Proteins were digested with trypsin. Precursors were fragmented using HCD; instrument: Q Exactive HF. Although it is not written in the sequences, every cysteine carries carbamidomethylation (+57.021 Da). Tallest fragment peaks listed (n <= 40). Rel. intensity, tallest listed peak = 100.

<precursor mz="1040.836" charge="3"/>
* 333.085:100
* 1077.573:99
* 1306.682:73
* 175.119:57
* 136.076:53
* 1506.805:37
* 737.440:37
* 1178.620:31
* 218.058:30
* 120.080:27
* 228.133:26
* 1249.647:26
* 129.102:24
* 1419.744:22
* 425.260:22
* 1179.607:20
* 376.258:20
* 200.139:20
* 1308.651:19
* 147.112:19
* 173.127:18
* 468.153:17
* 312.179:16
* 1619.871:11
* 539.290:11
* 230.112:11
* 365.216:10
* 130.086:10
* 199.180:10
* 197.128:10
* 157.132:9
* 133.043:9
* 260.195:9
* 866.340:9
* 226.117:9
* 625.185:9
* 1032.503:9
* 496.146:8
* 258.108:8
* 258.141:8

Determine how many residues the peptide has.
It has 29 residues.

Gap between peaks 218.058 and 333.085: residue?
The step is 115.027; aspartate (D) has residue mass 115.027 and matches it.

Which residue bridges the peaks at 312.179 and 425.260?
Subtraction gives 113.081, which matches the residue mass of leucine or isoleucine (L/I) (113.084).

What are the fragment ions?
175.119: y1, 312.179: y2, 425.260: y3, 737.440: y6, 1077.573: y9, 539.290: y9^2, 1178.620: y10, 1249.647: y11, 1306.682: y12, 1419.744: y13, 1506.805: y14, 1619.871: y15, 218.058: b2, 333.085: b3, 496.146: b4, 625.185: b5, 866.340: b8, 133.043: a1, 468.153: a4, 226.117: int PQ, 230.112: int TQ, 258.108: int EGA, 258.141: int SLG, 136.076: imm(Y)

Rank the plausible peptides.
CGDYEGALTAYTQALSLGATPQDQAILHR, probability 99%

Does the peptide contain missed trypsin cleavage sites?
Missed cleavages: none.

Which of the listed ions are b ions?
b2, b3, b4, b5 and b8.

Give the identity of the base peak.
m/z 333.085 is labelled b3, which refers to the first 3 residues (CGD), charge 1+.

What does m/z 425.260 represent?
At m/z 425.260 the ion is y3, which denotes the last 3 residues (LHR), charge 1+.